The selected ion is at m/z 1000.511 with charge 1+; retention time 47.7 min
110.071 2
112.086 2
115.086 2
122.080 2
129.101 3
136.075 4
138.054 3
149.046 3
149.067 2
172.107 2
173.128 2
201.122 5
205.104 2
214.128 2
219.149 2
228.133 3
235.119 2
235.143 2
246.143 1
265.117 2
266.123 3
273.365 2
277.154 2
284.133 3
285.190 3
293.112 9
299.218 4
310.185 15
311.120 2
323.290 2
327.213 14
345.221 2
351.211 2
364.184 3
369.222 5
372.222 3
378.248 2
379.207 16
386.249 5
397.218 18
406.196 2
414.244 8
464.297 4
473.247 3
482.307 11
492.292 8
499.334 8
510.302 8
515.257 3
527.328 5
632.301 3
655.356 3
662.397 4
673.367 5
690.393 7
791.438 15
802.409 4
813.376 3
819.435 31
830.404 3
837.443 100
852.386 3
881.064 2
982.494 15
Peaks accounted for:
112.086: imm(R-NH3)
136.075: imm(Y)
293.112: y2-H2O
299.218: a3
311.120: y2
327.213: b3
364.184: int. SIY
386.249: a4
397.218: b4-NH3
406.196: int. IYE
414.244: b4
499.334: a5
510.302: b5-NH3
527.328: b5
662.397: a6
673.367: b6-NH3
690.393: b6
791.438: a7
802.409: b7-NH3
813.376: y6-NH3
819.435: b7
830.404: y6
982.494: prec-H2O
First choice: LGRSIYEY
Reliability: 99%
Modifications: none; Theoretical neutral mass: 999.5025 Da; Share of listed intensity explained: 43%; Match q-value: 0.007; From protein: Hypoxia-inducible factor 1-alpha (HIF1A, Q16665); Protein positions: 271-278; Residues the ladder does not order: L1-G2

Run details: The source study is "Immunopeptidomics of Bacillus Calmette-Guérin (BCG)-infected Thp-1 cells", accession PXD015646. The sample: organism: Homo sapiens infected with Mycobacterium bovis BCG; strain: THP-1; material: macrophage-like cells (PMA-differentiated); treatment: infection with BCG-GFP; extract: HLA class I-bound peptides (W6/32 immunoprecipitation); fraction: pooled odd HPLC fractions. Keep in mind that nobody digested this sample with a protease before measuring it. Instrument for these spectra: Orbitrap Fusion Lumos.